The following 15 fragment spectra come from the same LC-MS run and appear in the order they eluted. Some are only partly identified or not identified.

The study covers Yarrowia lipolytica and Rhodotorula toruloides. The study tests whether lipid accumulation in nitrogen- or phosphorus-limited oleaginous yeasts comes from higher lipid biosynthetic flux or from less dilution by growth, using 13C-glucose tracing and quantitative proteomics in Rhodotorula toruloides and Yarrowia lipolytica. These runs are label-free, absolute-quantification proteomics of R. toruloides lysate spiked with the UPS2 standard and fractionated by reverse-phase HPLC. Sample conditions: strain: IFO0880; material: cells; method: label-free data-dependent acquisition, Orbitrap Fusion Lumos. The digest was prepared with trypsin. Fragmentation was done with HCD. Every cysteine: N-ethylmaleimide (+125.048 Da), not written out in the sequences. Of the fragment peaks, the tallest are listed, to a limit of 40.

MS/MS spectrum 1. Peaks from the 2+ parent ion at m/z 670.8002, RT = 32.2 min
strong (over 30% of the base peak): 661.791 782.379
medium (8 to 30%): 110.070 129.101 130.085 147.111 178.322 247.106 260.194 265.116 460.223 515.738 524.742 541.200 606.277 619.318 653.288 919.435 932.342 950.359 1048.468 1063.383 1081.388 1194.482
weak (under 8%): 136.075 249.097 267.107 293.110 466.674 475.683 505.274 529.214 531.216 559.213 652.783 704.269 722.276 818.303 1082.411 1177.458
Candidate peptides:
- EYEHYNNMLK: almost certain
Modified residues: none; Theoretical neutral mass: 1339.5867 Da; Mass error: -0.6 ppm; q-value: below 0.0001
Peak assignments: 147.111 (y1 +K), 260.194 (y2 +L), 505.274 (y4 +NM), 619.318 (y5 +N), 782.379 (y6 +Y), 919.435 (y7 +H), 460.223 (y7 2+), 1048.468 (y8 +E), 524.742 (y8 2+), 606.277 (y9 2+ +Y), 293.110 (b2 +EY), 559.213 (b4 +EH), 722.276 (b5 +Y), 950.359 (b7 +NN), 475.683 (b7 2+), 1081.388 (b8 +M), 541.200 (b8 2+), 1194.482 (b9 +L), 129.101 (y1-H2O), 130.085 (y1-NH3), 515.738 (y8-H2O 2+), 704.269 (b5-H2O), 818.303 (b6-H2O), 932.342 (b7-H2O), 466.674 (b7-H2O 2+), 1063.383 (b8-H2O), 1177.458 (b9-NH3), 265.116 (a2), 531.216 (a4), 661.791 (precursor-H2O 2+), 249.097 (internal-EH-H2O), 267.107 (internal-EH), 529.214 (internal-HYNN), 110.070 (imm H), 136.075 (imm Y)

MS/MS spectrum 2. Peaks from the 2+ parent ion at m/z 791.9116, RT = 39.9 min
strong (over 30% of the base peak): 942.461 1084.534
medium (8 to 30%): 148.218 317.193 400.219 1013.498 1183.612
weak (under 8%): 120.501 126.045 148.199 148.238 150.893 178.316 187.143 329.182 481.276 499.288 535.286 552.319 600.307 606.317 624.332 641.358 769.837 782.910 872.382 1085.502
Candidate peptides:
- TLNAVAAPGSTPADAAR: highly likely
Modified residues: none; Theoretical neutral mass: 1581.8111 Da; Mass error: -1.5 ppm; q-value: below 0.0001; Species: Rhodotorula toruloides
Peak assignments: 317.193 (y3 +AAR), 600.307 (y6 +PAD), 942.461 (y10), 1013.498 (y11 +A), 1084.534 (y12 +A), 1183.612 (y13 +V), 329.182 (b3 +TLN), 400.219 (b4 +A), 499.288 (b5 +V), 641.358 (b7 +AA), 481.276 (b5-H2O), 552.319 (b6-H2O), 624.332 (b7-NH3), 187.143 (a2), 782.910 (precursor-H2O 2+)

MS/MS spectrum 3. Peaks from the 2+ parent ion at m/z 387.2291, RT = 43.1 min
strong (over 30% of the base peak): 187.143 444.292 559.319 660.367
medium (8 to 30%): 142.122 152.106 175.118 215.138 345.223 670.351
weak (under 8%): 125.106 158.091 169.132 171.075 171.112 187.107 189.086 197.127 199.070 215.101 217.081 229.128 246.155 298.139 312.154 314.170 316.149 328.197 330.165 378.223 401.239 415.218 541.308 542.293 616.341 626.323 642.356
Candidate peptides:
- LTDVVAR: almost certain
Modified residues: none; Theoretical neutral mass: 772.4443 Da; Mass error: -0.8 ppm; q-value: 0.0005
Peak assignments: 175.118 (y1 +R), 246.155 (y2 +A), 345.223 (y3 +V), 444.292 (y4 +V), 559.319 (y5 +D), 660.367 (y6 +T), 215.138 (b2 +LT), 330.165 (b3 +D), 158.091 (y1-NH3), 229.128 (y2-NH3), 328.197 (y3-NH3), 541.308 (y5-H2O), 542.293 (y5-NH3), 642.356 (y6-H2O), 197.127 (b2-H2O), 312.154 (b3-H2O), 187.143 (a2), 378.223 (precursor-H2O 2+), 171.112 (internal-VA), 187.107 (internal-DV-CO), 189.086 (internal-TD-CO), 199.070 (internal-TD-H2O), 215.101 (internal-DV), 217.081 (internal-TD), 298.139 (internal-TDV-H2O), 314.170 (internal-DVV), 316.149 (internal-TDV), 415.218 (internal-TDVV)

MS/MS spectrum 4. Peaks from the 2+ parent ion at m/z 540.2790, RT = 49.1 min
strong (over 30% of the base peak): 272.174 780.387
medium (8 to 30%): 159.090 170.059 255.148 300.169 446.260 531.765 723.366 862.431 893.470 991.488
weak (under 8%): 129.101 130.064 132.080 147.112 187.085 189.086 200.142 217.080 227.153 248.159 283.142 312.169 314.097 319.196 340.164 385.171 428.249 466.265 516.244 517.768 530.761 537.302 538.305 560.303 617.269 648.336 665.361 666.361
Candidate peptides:
- WLGYNPTTK: almost certain
Modified residues: none; Theoretical neutral mass: 1078.5447 Da; Mass error: -1.2 ppm; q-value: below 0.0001
Peak assignments: 147.112 (y1 +K), 248.159 (y2 +T), 446.260 (y4 +PT), 560.303 (y5 +N), 723.366 (y6 +Y), 780.387 (y7 +G), 893.470 (y8 +L), 300.169 (b2 +WL), 129.101 (y1-H2O), 428.249 (y4-H2O), 617.269 (b5-NH3), 272.174 (a2), 531.765 (precursor-NH3 2+), 159.090 (imm W)

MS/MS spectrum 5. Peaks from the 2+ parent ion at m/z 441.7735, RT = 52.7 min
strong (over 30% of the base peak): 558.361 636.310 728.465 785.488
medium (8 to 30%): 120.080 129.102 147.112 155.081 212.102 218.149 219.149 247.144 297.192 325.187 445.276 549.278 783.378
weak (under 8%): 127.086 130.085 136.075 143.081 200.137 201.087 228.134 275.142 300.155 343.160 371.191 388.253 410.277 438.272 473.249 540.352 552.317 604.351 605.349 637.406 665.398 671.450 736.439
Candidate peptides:
- PGGILGGLAK: almost certain
Modified residues: none; Theoretical neutral mass: 881.5335 Da; Mass error: -1.1 ppm; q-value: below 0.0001
Peak assignments: 147.112 (y1 +K), 218.149 (y2 +A), 388.253 (y4 +GL), 445.276 (y5 +G), 558.361 (y6 +L), 671.450 (y7 +I), 728.465 (y8 +G), 785.488 (y9 +G), 155.081 (b2 +PG), 212.102 (b3 +G), 325.187 (b4 +I), 438.272 (b5 +L), 552.317 (b7 +GG), 665.398 (b8 +L), 736.439 (b9 +A), 129.102 (y1-H2O), 130.085 (y1-NH3), 127.086 (a2), 297.192 (a4), 410.277 (a5), 637.406 (a8), 228.134 (internal-GGI)

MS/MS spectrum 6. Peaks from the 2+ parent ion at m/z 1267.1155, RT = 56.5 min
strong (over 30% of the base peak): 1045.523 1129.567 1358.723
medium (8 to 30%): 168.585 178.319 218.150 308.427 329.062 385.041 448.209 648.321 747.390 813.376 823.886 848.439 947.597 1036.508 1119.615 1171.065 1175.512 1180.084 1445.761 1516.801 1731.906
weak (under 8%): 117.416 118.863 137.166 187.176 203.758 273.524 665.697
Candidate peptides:
- SSTPAPSSSGSAASPAAGTLTVSIDDAK: highly likely
Modified residues: none; Theoretical neutral mass: 2532.2191 Da; Mass error: -1.1 ppm; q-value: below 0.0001; Species: Rhodotorula toruloides
Peak assignments: 218.150 (y2 +AK), 448.209 (y4 +DD), 648.321 (y6 +SI), 747.390 (y7 +V), 848.439 (y8 +T), 1119.615 (y11 +GTL), 1358.723 (y14 +PAA), 1445.761 (y15 +S), 1516.801 (y16 +A), 1731.906 (y19 +GSA), 1045.523 (y23 2+), 1129.567 (y25 2+ +PA), 1180.084 (y26 2+ +T), 1175.512 (b14), 1036.508 (y23-H2O 2+), 1171.065 (y26-H2O 2+)

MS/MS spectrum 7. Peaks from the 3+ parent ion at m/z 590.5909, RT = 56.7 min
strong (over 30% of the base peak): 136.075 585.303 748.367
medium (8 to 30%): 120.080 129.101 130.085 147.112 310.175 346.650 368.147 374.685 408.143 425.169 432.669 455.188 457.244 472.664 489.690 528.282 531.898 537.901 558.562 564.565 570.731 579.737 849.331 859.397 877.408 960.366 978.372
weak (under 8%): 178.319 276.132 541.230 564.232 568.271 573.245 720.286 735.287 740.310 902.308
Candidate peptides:
- NPQDITAEEYGAFYK with an aluminium ion in place of three protons (+23.958 Da) (unlocalised): highly likely
Peak assignments: 147.112 (y1 +K), 310.175 (y2 +Y), 457.244 (y3 +F), 528.282 (y4 +A), 585.303 (y5 +G), 748.367 (y6 +Y), 374.685 (y6 2+), 877.408 (y7 +E), 455.188 (b4), 568.271 (b5 +I), 129.101 (y1-H2O), 130.085 (y1-NH3), 859.397 (y7-H2O), 276.132 (internal-GAF), 120.080 (imm F), 136.075 (imm Y)

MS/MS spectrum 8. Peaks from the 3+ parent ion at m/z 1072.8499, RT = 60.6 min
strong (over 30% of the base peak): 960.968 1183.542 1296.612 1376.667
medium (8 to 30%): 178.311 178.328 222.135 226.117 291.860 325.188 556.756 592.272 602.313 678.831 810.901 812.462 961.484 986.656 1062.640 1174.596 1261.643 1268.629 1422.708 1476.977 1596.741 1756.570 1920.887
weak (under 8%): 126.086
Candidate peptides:
- REQPTAAGDEGALPQVGYN(deam)SSSSTPIGQIER: highly likely
Modified residues: deamidation on N19; Theoretical neutral mass: 3215.5331 Da; Mass error: -1.6 ppm; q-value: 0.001; Species: Rhodotorula toruloides
Peak assignments: 812.462 (y7), 1174.596 (y11), 1261.643 (y12 +S), 1376.667 (y13 +N(deam)), 1596.741 (y15 +GY), 960.968 (y18 2+ +PQV), 556.756 (b11 2+), 1183.542 (b12 +A), 592.272 (b12 2+), 1296.612 (b13 +L), 810.901 (b16 2+ +PQV), 1268.629 (a13), 226.117 (internal-QP), 325.188 (internal-PQV)

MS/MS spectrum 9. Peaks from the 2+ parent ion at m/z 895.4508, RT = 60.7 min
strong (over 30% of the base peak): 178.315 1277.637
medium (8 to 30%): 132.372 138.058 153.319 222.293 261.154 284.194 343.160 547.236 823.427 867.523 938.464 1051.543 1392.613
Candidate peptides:
- GLINDPEIN(deam)GTYQINK: highly likely
Modified residues: deamidation on N9; Theoretical neutral mass: 1788.8894 Da; Mass error: -1.3 ppm; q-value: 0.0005
Peak assignments: 261.154 (y2 +NK), 823.427 (y7), 938.464 (y8 +N(deam)), 1051.543 (y9 +I), 1277.637 (y11 +PE), 284.194 (b3 +GLI), 343.160 (internal-IND)

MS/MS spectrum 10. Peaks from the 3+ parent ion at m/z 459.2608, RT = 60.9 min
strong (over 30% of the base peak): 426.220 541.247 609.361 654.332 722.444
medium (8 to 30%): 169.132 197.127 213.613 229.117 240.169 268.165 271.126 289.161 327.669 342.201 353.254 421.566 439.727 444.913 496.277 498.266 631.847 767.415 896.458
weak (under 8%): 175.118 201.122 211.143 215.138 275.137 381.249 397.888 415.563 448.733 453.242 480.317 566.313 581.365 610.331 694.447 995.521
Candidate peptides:
- LAT(-h2o)IVEIIDHNR: highly likely
Modified residues: dehydration on T3; Theoretical neutral mass: 1374.7619 Da; Mass error: -1.0 ppm; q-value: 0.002
Peak assignments: 175.118 (y1 +R), 289.161 (y2 +N), 426.220 (y3 +H), 213.613 (y3 2+), 541.247 (y4 +D), 271.126 (y4 2+), 654.332 (y5 +I), 327.669 (y5 2+), 767.415 (y6 +I), 896.458 (y7 +E), 448.733 (y7 2+), 995.521 (y8 +V), 498.266 (y8 2+), 397.888 (y10 3+ +T(-h2o)I), 631.847 (y11 2+ +A), 421.566 (y11 3+), 268.165 (b3 +LAT(-h2o)), 381.249 (b4 +I), 480.317 (b5 +V), 609.361 (b6 +E), 722.444 (b7 +I), 439.727 (y7-H2O 2+), 240.169 (a3), 353.254 (a4), 581.365 (a6), 694.447 (a7), 169.132 (internal-T(-h2o)I-CO), 197.127 (internal-T(-h2o)I), 201.122 (internal-VE-CO), 229.117 (internal-VE), 342.201 (internal-IVE)

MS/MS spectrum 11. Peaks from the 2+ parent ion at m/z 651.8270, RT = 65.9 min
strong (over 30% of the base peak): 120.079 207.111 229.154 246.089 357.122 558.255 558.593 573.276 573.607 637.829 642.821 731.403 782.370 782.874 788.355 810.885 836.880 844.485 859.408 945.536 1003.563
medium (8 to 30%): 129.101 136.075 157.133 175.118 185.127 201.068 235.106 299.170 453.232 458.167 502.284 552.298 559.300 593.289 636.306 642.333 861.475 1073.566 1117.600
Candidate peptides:
- CQTLTNLIDR selected as M+1: about even
Peak assignments: 175.118 (y1 +R), 731.403 (y6), 844.485 (y7 +L), 945.536 (y8 +T), 357.122 (b2 +CQ), 458.167 (b3 +T), 201.068 (a1), 642.821 (precursor-NH3 2+)

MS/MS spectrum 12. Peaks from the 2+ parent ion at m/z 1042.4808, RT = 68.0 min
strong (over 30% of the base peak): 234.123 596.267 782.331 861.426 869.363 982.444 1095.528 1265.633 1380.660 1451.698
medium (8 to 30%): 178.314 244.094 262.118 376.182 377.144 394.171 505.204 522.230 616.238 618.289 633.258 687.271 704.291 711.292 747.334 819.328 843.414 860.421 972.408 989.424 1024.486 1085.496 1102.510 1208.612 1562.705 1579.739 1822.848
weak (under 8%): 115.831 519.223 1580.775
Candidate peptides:
- NFDQQADGILLSADGYNDK: almost certain
Modified residues: none; Theoretical neutral mass: 2082.9494 Da; Mass error: -1.1 ppm; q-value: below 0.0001
Peak assignments: 376.182 (y3 +NDK), 596.267 (y5 +GY), 711.292 (y6 +D), 782.331 (y7 +A), 869.363 (y8 +S), 982.444 (y9 +L), 1095.528 (y10 +L), 1208.612 (y11 +I), 1265.633 (y12 +G), 1380.660 (y13 +D), 1451.698 (y14 +A), 1579.739 (y15 +Q), 262.118 (b2 +NF), 377.144 (b3 +D), 505.204 (b4 +Q), 633.258 (b5 +Q), 704.291 (b6 +A), 819.328 (b7 +D), 989.424 (b9 +GI), 1102.510 (b10 +L), 616.238 (b5-NH3), 687.271 (b6-NH3), 972.408 (b9-NH3), 1085.496 (b10-NH3), 234.123 (a2), 244.094 (internal-DQ)

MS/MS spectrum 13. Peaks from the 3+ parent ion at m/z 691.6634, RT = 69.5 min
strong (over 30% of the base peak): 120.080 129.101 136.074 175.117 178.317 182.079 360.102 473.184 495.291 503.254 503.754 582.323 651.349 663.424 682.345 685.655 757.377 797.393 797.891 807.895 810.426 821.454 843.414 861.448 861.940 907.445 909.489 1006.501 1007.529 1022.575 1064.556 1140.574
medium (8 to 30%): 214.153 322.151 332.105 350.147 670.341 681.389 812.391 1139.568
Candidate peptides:
- N(deam)GSGAATSSGAFGWGLPEHLR: highly likely
Modified residues: deamidation on N1; Theoretical neutral mass: 2071.9712 Da; Mass error: -1.3 ppm
Peak assignments: 175.117 (y1 +R), 651.349 (y5), 821.454 (y7 +GL), 1007.529 (y8 +W), 1064.556 (y9 +G), 670.341 (y12 2+ +GAF), 757.377 (y14 2+ +SS), 807.895 (y15 2+ +T), 843.414 (y16 2+ +A), 907.445 (y18 2+ +GA), 685.655 (precursor-H2O 3+), 120.080 (imm F)

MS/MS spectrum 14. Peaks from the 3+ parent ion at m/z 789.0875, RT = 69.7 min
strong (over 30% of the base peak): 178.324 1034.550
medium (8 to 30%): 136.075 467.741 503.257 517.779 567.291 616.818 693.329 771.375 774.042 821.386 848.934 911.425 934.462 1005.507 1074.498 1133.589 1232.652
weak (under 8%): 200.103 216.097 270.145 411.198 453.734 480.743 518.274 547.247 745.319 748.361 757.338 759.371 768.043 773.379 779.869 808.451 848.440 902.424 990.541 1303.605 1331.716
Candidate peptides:
- LDHNNVQLAQVVPEQGYSILK: highly likely
Modified residues: none; Theoretical neutral mass: 2364.2438 Da; Mass error: -1.3 ppm; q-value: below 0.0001; Species: Rhodotorula toruloides
Peak assignments: 808.451 (y7), 1034.550 (y9 +PE), 517.779 (y9 2+), 693.329 (b6), 821.386 (b7 +Q), 411.198 (b7 2+), 934.462 (b8 +L), 467.741 (b8 2+), 1005.507 (b9 +A), 503.257 (b9 2+), 1133.589 (b10 +Q), 567.291 (b10 2+), 1232.652 (b11 +V), 616.818 (b11 2+), 1331.716 (b12 +V), 200.103 (internal-AQ), 136.075 (imm Y)

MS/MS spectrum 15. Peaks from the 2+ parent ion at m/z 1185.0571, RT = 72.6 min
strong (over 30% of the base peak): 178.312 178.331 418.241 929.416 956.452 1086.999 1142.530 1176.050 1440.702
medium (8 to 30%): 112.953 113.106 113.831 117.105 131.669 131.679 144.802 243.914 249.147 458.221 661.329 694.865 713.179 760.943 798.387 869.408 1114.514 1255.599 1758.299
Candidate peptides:
- PVSSSVQEDGQIWSAHQDGSVR: about even
- PVSSSVQEDGQLWSAHQDGSVR: about even
Peak assignments, assuming the first: 418.241 (y4), 661.329 (y6 +QD), 798.387 (y7 +H), 869.408 (y8 +A), 956.452 (y9 +S), 1142.530 (y10 +W), 1255.599 (y11 +I), 1440.702 (y13 +GQ), 1086.999 (y20 2+), 458.221 (b5), 929.416 (b9), 1114.514 (b11 +GQ), 1176.050 (precursor-H2O 2+)